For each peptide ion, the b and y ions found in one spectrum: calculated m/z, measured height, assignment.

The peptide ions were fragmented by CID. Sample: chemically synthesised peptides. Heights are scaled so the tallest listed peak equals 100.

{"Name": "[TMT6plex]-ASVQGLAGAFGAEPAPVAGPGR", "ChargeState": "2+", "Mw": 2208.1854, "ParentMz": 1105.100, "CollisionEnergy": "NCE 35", "peaks": [
  {"MZ": 386.215, "rel": 4, "label": "y4"},
  {"MZ": 388.239, "rel": 11, "label": "b2"},
  {"MZ": 457.252, "rel": 7, "label": "y5"},
  {"MZ": 487.308, "rel": 13, "label": "b3"},
  {"MZ": 615.366, "rel": 25, "label": "b4"},
  {"MZ": 653.373, "rel": 21, "label": "y7"},
  {"MZ": 672.388, "rel": 30, "label": "b5"},
  {"MZ": 724.410, "rel": 3, "label": "y8"},
  {"MZ": 769.410, "rel": 1, "label": "y17^2"},
  {"MZ": 785.472, "rel": 44, "label": "b6"},
  {"MZ": 821.463, "rel": 100, "label": "y9"},
  {"MZ": 856.509, "rel": 40, "label": "b7"},
  {"MZ": 911.484, "rel": 1, "label": "y20^2"},
  {"MZ": 913.530, "rel": 25, "label": "b8"},
  {"MZ": 950.505, "rel": 17, "label": "y10"},
  {"MZ": 984.568, "rel": 38, "label": "b9"},
  {"MZ": 1021.543, "rel": 9, "label": "y11"},
  {"MZ": 1078.564, "rel": 38, "label": "y12"},
  {"MZ": 1131.636, "rel": 20, "label": "b10"},
  {"MZ": 1188.657, "rel": 10, "label": "b11"},
  {"MZ": 1225.632, "rel": 34, "label": "y13"},
  {"MZ": 1259.695, "rel": 19, "label": "b12"},
  {"MZ": 1296.670, "rel": 15, "label": "y14"},
  {"MZ": 1353.691, "rel": 58, "label": "y15"},
  {"MZ": 1388.737, "rel": 53, "label": "b13"},
  {"MZ": 1424.728, "rel": 44, "label": "y16"},
  {"MZ": 1485.790, "rel": 2, "label": "b14"},
  {"MZ": 1537.812, "rel": 8, "label": "y17"},
  {"MZ": 1556.827, "rel": 12, "label": "b15"},
  {"MZ": 1594.834, "rel": 30, "label": "y18"},
  {"MZ": 1722.892, "rel": 10, "label": "y19"},
  {"MZ": 1752.948, "rel": 5, "label": "b17"},
  {"MZ": 1821.961, "rel": 5, "label": "y20"},
  {"MZ": 1823.985, "rel": 5, "label": "b18"},
  {"MZ": 1881.007, "rel": 2, "label": "b19"},
  {"MZ": 1908.993, "rel": 7, "label": "y21"}
]}

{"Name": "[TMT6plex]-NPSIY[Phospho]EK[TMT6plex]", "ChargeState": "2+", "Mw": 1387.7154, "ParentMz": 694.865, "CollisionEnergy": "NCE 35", "peaks": [
  {"MZ": 344.213, "rel": 74, "label": "b1"},
  {"MZ": 376.276, "rel": 22, "label": "y1"},
  {"MZ": 441.266, "rel": 2, "label": "b2"},
  {"MZ": 474.736, "rel": 2, "label": "y5^2"},
  {"MZ": 505.318, "rel": 5, "label": "y2"},
  {"MZ": 523.262, "rel": 11, "label": "y6^2"},
  {"MZ": 528.298, "rel": 9, "label": "b3"},
  {"MZ": 641.382, "rel": 15, "label": "b4"},
  {"MZ": 748.348, "rel": 12, "label": "y3"},
  {"MZ": 861.432, "rel": 9, "label": "y4"},
  {"MZ": 884.412, "rel": 5, "label": "b5"},
  {"MZ": 948.464, "rel": 11, "label": "y5"},
  {"MZ": 1013.454, "rel": 12, "label": "b6"},
  {"MZ": 1045.517, "rel": 100, "label": "y6"}
]}

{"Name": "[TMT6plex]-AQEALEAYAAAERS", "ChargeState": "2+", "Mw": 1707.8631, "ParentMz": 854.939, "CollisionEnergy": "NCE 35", "peaks": [
  {"MZ": 262.151, "rel": 5, "label": "y2"},
  {"MZ": 301.207, "rel": 23, "label": "b1"},
  {"MZ": 429.266, "rel": 26, "label": "b2"},
  {"MZ": 462.231, "rel": 6, "label": "y4"},
  {"MZ": 533.268, "rel": 15, "label": "y5"},
  {"MZ": 558.308, "rel": 52, "label": "b3"},
  {"MZ": 576.288, "rel": 5, "label": "y11^2"},
  {"MZ": 604.305, "rel": 15, "label": "y6"},
  {"MZ": 629.346, "rel": 63, "label": "b4"},
  {"MZ": 704.839, "rel": 3, "label": "y13^2"},
  {"MZ": 742.430, "rel": 48, "label": "b5"},
  {"MZ": 767.368, "rel": 27, "label": "y7"},
  {"MZ": 802.418, "rel": 100, "label": "b13^2"},
  {"MZ": 838.405, "rel": 74, "label": "y8"},
  {"MZ": 871.472, "rel": 68, "label": "b6"},
  {"MZ": 942.509, "rel": 76, "label": "b7"},
  {"MZ": 967.448, "rel": 37, "label": "y9"},
  {"MZ": 1080.532, "rel": 27, "label": "y10"},
  {"MZ": 1105.573, "rel": 34, "label": "b8"},
  {"MZ": 1151.569, "rel": 61, "label": "y11"},
  {"MZ": 1176.610, "rel": 34, "label": "b9"},
  {"MZ": 1247.647, "rel": 24, "label": "b10"},
  {"MZ": 1280.612, "rel": 32, "label": "y12"},
  {"MZ": 1318.684, "rel": 13, "label": "b11"},
  {"MZ": 1408.670, "rel": 21, "label": "y13"},
  {"MZ": 1447.727, "rel": 15, "label": "b12"}
]}

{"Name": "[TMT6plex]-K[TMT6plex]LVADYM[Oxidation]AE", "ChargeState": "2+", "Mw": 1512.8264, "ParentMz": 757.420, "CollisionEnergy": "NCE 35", "peaks": [
  {"MZ": 366.133, "rel": 2, "label": "y3"},
  {"MZ": 435.812, "rel": 8, "label": "b4^2"},
  {"MZ": 493.326, "rel": 100, "label": "b5^2"},
  {"MZ": 529.196, "rel": 4, "label": "y4"},
  {"MZ": 574.858, "rel": 34, "label": "b6^2"},
  {"MZ": 587.428, "rel": 6, "label": "b1"},
  {"MZ": 648.375, "rel": 64, "label": "b7^2"},
  {"MZ": 683.894, "rel": 58, "label": "b8^2"},
  {"MZ": 700.512, "rel": 4, "label": "b2"},
  {"MZ": 715.260, "rel": 3, "label": "y6"},
  {"MZ": 799.581, "rel": 10, "label": "b3"},
  {"MZ": 870.618, "rel": 6, "label": "b4"},
  {"MZ": 927.413, "rel": 1, "label": "y8"},
  {"MZ": 985.645, "rel": 20, "label": "b5"},
  {"MZ": 1148.708, "rel": 7, "label": "b6"},
  {"MZ": 1295.743, "rel": 2, "label": "b7"}
]}

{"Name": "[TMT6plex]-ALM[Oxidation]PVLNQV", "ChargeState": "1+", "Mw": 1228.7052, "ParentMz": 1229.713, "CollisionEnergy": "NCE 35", "peaks": [
  {"MZ": 414.291, "rel": 29, "label": "b2"},
  {"MZ": 473.272, "rel": 3, "label": "y4"},
  {"MZ": 561.327, "rel": 67, "label": "b3"},
  {"MZ": 658.380, "rel": 4, "label": "b4"},
  {"MZ": 669.393, "rel": 50, "label": "y6"},
  {"MZ": 757.448, "rel": 64, "label": "b5"},
  {"MZ": 816.428, "rel": 9, "label": "y7"},
  {"MZ": 870.532, "rel": 77, "label": "b6"},
  {"MZ": 929.512, "rel": 6, "label": "y8"},
  {"MZ": 984.575, "rel": 70, "label": "b7"},
  {"MZ": 1112.634, "rel": 100, "label": "b8"}
]}